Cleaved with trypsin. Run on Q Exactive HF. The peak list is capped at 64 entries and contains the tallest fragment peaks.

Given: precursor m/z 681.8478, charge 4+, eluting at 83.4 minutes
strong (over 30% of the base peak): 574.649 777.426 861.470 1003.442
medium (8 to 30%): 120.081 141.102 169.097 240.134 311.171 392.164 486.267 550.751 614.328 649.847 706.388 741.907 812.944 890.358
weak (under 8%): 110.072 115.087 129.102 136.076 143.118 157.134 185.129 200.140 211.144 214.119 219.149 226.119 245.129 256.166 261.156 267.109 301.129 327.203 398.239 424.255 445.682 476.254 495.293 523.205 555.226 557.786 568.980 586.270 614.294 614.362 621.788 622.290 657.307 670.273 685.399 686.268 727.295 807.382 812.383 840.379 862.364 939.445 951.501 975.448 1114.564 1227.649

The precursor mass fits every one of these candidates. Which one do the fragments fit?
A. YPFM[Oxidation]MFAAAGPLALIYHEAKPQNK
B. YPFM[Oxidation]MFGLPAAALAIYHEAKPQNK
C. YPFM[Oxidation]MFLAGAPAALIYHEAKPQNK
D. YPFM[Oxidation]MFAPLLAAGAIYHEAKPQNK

The answer is YPFM[Oxidation]MFGLPAAALAIYHEAKPQNK, option B.

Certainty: 85%
Close rivals: YPFMM[Oxidation]FGLPAAALAIYHEAKPQNK, 10%
Marked peaks, taking the likeliest candidate: y2 261.156, y4 486.267, y5 614.362, y6 685.399, y8 951.501, y8^2+ 476.254, y9 1114.564, y9^2+ 557.786, y10 1227.649, y10^2+ 614.328, y11^2+ 649.847, y12^2+ 706.388, y13^2+ 741.907, y14^2+ 777.426, y15^2+ 812.944, y16^2+ 861.470, y16^3+ 574.649, b4 555.226, b5 686.268, b7 890.358, b8 1003.442, y1-H2O 129.102, b8-CH4SO 939.445, a7 862.364, a8 975.448, int. PA-CO 141.102, int. AL-CO 157.134, int. PA 169.097, int. AL 185.129, int. AK 200.140, int. LP 211.144, int. AAA 214.119, int. PQ 226.119, int. PAA 240.134, int. PF 245.129, int. AAL 256.166, int. HE 267.109, int. YH 301.129, int. PAAA 311.171, int. AAAL 327.203, int. PFM[Oxidation] 392.164, int. PAAAL 424.255, int. PAAALA 495.293, int. PFM[Oxidation]M 523.205, int. PFM[Oxidation]MF 670.273, int. PFM[Oxidation]MFG 727.295, imm. H 110.072, imm. F 120.081, imm. Y 136.076